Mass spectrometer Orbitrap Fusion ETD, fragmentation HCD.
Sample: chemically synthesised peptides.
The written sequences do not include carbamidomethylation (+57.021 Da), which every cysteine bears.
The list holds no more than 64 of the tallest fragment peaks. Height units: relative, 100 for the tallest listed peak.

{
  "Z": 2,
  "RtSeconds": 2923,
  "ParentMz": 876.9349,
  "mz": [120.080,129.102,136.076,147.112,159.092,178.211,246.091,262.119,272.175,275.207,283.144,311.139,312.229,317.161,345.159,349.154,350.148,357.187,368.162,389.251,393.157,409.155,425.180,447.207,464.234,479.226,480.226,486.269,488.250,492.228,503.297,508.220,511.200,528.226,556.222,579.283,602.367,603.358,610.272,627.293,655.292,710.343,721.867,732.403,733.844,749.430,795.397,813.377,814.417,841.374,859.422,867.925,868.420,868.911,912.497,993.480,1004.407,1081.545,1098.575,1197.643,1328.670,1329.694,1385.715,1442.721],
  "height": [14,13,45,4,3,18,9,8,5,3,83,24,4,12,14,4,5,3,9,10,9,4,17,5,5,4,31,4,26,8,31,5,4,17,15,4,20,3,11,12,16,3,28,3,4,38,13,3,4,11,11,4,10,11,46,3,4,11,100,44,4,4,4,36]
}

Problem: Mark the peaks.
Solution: y_1 147.112; y_2 275.207; y_3 389.251; y_4 503.297; y_5 602.367; y_6 749.430; y_7 912.497; y_8 1098.575; y_9 1197.643; y_10 1328.670; y_11 1385.715; y_12 1442.721; y_12++ 721.867; y_13++ 795.397; b_2 311.139; b_3 368.162; b_4 425.180; b_5 556.222; b_6 655.292; b_7 841.374; y_1-H2O 129.102; y_4-NH3 486.269; y_6-NH3 732.403; y_8-NH3 1081.545; b_3-H2O 350.148; a_2 283.144; a_5 528.226; a_6 627.293; a_7 813.377; prec-H2O++ 867.925; prec-NH3++ 868.420; internal GGM 246.091; internal FGG 262.119; internal GGMV 345.159; internal NNK 357.187; internal FGGM 393.157; immonium F 120.080; immonium Y 136.076; immonium W 159.092; prec-NH3++ isotope 868.911; y_10 isotope 1329.694

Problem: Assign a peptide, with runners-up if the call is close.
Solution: YFGGMVWYFVNNKK - 0.99

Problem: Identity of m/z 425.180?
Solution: You are looking at b_4 at m/z 425.180, which corresponds to the first 4 residues (YFGG), charge 1+.

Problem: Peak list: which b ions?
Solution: b2, b3, b4, b5, b6 and b7.